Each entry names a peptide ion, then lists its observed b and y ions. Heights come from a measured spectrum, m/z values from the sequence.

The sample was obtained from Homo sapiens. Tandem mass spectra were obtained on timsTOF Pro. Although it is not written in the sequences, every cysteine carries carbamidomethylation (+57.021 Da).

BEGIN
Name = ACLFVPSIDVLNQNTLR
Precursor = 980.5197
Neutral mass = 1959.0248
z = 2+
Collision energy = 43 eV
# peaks
345.159 / 86 (b3)
492.228 / 82 (b4)
591.296 / 100 (b5)
631.352 / 40 (y5)
745.395 / 42 (y6)
858.479 / 63 (y7)
888.465 / 26 (b8)
1072.575 / 28 (y9)
1185.659 / 10 (y10)
1215.644 / 9 (b11)
1272.691 / 12 (y11)
1369.743 / 20 (y12)
END

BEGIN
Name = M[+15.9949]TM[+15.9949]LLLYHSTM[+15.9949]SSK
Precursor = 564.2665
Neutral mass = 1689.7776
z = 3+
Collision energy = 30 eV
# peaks
234.145 / 22 (y2)
249.090 / 19 (b2)
285.134 / 12 (y5 2+)
321.177 / 43 (y3)
396.126 / 33 (b3)
397.179 / 100 (y7 2+)
468.212 / 11 (y4)
478.711 / 34 (y8 2+)
509.210 / 3 (b4)
535.253 / 29 (y9 2+)
569.260 / 4 (y5)
591.795 / 89 (y10 2+)
622.294 / 5 (b5)
648.337 / 32 (y11 2+)
656.292 / 40 (y6)
721.855 / 18 (y12 2+)
735.378 / 11 (b6)
772.378 / 14 (y13 2+)
793.351 / 14 (y7)
898.441 / 3 (b7)
956.414 / 16 (y8)
1069.498 / 30 (y9)
END

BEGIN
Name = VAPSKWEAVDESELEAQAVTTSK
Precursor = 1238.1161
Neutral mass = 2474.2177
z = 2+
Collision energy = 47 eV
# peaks
355.198 / 61 (b4)
436.240 / 29 (y4)
483.293 / 100 (b5)
606.346 / 38 (y6)
669.372 / 45 (b6)
734.404 / 63 (y7)
798.414 / 45 (b7)
805.441 / 35 (y8)
869.452 / 32 (b8)
968.520 / 62 (b9)
1083.547 / 41 (b10)
1176.611 / 12 (y11)
1392.685 / 62 (y13)
1428.664 / 24 (b13)
END

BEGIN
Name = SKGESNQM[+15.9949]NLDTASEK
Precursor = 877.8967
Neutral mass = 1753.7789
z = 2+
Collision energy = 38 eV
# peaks
273.156 / 45 (b3)
276.155 / 38 (y2)
363.187 / 51 (y3)
402.198 / 100 (b4)
434.225 / 19 (y4)
489.230 / 29 (b5)
535.272 / 52 (y5)
603.273 / 7 (b6)
650.299 / 64 (y6)
731.332 / 18 (b7)
763.383 / 56 (y7)
877.426 / 42 (y8)
878.367 / 18 (b8)
1024.462 / 7 (y9)
1105.494 / 35 (b10)
1152.520 / 25 (y10)
1220.521 / 38 (b11)
1266.563 / 13 (y11)
1321.569 / 28 (b12)
1353.595 / 29 (y12)
1392.606 / 6 (b13)
1539.659 / 42 (y14)
1608.681 / 14 (b15)
END

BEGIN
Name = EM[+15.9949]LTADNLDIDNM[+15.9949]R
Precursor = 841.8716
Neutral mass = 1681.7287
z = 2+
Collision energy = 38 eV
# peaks
277.085 / 100 (b2)
390.169 / 52 (b3)
436.197 / 32 (y3)
491.217 / 89 (b4)
551.224 / 54 (y4)
562.254 / 78 (b5)
664.308 / 43 (y5)
779.335 / 63 (y6)
791.324 / 36 (b7)
892.419 / 39 (y7)
1006.462 / 57 (y8)
1121.489 / 43 (y9)
1192.526 / 45 (y10)
1293.574 / 29 (y11)
END